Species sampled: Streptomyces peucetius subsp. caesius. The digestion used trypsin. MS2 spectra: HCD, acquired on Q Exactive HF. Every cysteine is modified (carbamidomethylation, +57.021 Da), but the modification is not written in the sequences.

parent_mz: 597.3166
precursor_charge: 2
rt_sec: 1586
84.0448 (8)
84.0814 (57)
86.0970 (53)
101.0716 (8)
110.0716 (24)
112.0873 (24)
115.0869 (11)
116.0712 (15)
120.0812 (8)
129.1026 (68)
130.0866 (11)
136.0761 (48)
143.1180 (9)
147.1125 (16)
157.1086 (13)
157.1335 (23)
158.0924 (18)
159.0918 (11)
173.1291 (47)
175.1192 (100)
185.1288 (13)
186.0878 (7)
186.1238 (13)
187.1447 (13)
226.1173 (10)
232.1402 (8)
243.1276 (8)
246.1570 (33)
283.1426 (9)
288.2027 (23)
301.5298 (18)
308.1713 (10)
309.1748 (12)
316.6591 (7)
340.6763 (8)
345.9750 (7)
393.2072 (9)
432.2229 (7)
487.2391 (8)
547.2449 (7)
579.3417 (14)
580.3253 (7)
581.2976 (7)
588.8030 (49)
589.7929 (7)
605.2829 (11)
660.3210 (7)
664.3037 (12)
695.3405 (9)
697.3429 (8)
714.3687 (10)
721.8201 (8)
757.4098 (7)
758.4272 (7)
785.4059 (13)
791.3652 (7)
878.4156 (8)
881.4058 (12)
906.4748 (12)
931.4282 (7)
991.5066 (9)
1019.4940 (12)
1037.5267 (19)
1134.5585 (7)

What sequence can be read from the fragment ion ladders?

Neutral precursor mass: 1192.619 Da, from m/z 597.3166 at charge 2+.

y series, read from the C-terminus, beginning at water plus a proton (19.018):
y1 175.1192: +156.1014 = R
y2 246.1570: +71.0378 = A
y? 906.4748: +660.3178 = a stretch of undetermined residues
y? 1037.5267: +131.0519 = M
Mass difference, last y ion to MH+: 156.10 = R

b series, reading in from the N-terminus, initial value a proton (1.007):
b? 487.2391: +486.2318 = a stretch of undetermined residues
b? 714.3687: +227.1296 = a gap (could be A + R, or L/I + N, or Q + V, in either order)
b? 785.4059: +71.0372 = A
b? 1019.4940: +234.0881 = a gap (could be A + Y, or F + S, in either order)
From the final b ion to the whole peptide (MH+ minus water): 156.12 = R

From b 487.2391, y 906.4748 and the neutral mass: 199.08 = a gap (could be A + Q, in either order)
From b 785.4059, y 246.1570 and the neutral mass: 163.07 = Y

Putting the steps together: RM[gap 199.08][gap 227.1296]AYAR. This is not a full sequence.

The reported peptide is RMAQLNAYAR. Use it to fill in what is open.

The gap of 199.08 is AQ, calculated 199.096.
The gap of 227.1296 is LN, calculated 227.127.
Peptide mass: 1192.614 Da (calculated).

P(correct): 99%
Fragment assignments:
- Imm-Q-NH3, 84.0448
- Imm-L/I, 86.0970
- Imm-Q, 101.0716
- Imm-R-NH3, 112.0873
- Imm-Y, 136.0761
- y1-H2O, 157.1086
- y1-NH3, 158.0924
- y1, 175.1192
- y2, 246.1570
- b7++, 393.2072
- b4, 487.2391
- precursor-NH3++, 588.8030
- b6-NH3, 697.3429
- b6, 714.3687
- a7, 757.4098
- b7, 785.4059
- y8, 906.4748
- b8-NH3, 931.4282
- a9, 991.5066
- b9, 1019.4940
- y9, 1037.5267